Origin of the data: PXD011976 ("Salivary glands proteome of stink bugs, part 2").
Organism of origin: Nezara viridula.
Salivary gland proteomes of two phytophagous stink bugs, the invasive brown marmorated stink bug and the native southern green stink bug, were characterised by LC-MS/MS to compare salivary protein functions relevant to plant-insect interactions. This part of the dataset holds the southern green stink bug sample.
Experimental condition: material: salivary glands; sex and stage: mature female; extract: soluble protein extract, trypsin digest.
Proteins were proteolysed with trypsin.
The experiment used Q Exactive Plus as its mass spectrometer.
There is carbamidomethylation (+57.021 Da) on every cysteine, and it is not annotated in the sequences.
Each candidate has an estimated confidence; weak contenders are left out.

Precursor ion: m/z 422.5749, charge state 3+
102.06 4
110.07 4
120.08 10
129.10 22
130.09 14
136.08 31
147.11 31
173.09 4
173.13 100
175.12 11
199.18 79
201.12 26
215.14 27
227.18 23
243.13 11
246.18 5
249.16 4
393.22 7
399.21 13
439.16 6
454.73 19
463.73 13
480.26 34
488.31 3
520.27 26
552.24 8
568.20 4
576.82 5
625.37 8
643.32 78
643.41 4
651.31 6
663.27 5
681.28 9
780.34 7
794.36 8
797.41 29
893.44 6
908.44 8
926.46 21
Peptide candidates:
- LLLEGDHEIVK | 99%
Molecular formula: C57H96N14O18 | Calculated mass: 1264.7027 Da | Precursor mass error: +0.1 ppm | Intensity explained: 51% | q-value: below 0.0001 | Residues the ladder does not order: G5-D6, E8-I9
Marked peaks: {"imm E": 102.06, "imm H": 110.07, "y1-H2O": 129.10, "y1-NH3": 130.09, "y1": 147.11, "a2": 199.18, "internal LE-CO": 215.14, "b2": 227.18, "internal LE": 243.13, "y2": 246.18, "y7²⁺": 399.21, "internal EGDH": 439.16, "y8-H2O²⁺": 454.73, "y8²⁺": 463.73, "y4": 488.31, "y9²⁺": 520.27, "y10²⁺": 576.82, "y5": 625.37, "y7": 797.41, "y8-H2O": 908.44, "y8": 926.46}